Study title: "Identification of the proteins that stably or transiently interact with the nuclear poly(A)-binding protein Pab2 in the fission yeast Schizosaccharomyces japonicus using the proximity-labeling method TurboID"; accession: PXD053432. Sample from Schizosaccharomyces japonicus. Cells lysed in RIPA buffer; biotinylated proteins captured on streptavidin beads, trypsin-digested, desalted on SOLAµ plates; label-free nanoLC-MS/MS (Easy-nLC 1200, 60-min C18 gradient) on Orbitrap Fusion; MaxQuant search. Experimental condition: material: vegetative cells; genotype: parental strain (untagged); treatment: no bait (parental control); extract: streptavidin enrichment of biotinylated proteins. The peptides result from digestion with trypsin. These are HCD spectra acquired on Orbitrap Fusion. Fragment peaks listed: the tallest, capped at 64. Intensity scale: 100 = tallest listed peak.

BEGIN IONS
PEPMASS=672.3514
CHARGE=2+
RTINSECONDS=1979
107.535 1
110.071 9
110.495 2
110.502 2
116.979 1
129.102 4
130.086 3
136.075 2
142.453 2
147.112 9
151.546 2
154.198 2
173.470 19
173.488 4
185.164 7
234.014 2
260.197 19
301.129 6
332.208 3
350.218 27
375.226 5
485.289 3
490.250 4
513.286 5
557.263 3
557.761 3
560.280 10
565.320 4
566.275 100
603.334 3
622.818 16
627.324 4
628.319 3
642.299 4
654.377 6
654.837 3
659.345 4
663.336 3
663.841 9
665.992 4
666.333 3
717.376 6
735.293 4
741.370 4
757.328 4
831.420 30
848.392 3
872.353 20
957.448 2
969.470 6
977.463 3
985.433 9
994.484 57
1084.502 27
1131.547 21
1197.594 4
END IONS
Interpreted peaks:
* 110.071 = Imm-H
* 129.102 = y1-18
* 130.086 = y1-17
* 136.075 = Imm-Y
* 147.112 = y1
* 185.164 = a2
* 260.197 = y2
* 301.129 = int HY
* 332.208 = b3-18
* 350.218 = b3
* 375.226 = y3
* 485.289 = a4
* 490.250 = y4
* 513.286 = b4
* 557.263 = y9-18^2+
* 557.761 = y9-17^2+
* 566.275 = y9^2+
* 603.334 = y5
* 622.818 = y10^2+
* 627.324 = b5
* 663.336 = parent-18^2+
* 663.841 = parent-17^2+
* 717.376 = y6
* 741.370 = b6
* 831.420 = y7
* 969.470 = b8
* 977.463 = y8-17
* 994.484 = y8
* 1084.502 = b9
* 1131.547 = y9
* 1197.594 = b10
Leading candidate: VLHYNNLDDLK (confidence 99%)
PTMs: none
Calculated monoisotopic mass: 1342.6881 Da
Protein's organism: Schizosaccharomyces japonicus
Neutral mass: 1342.688 Da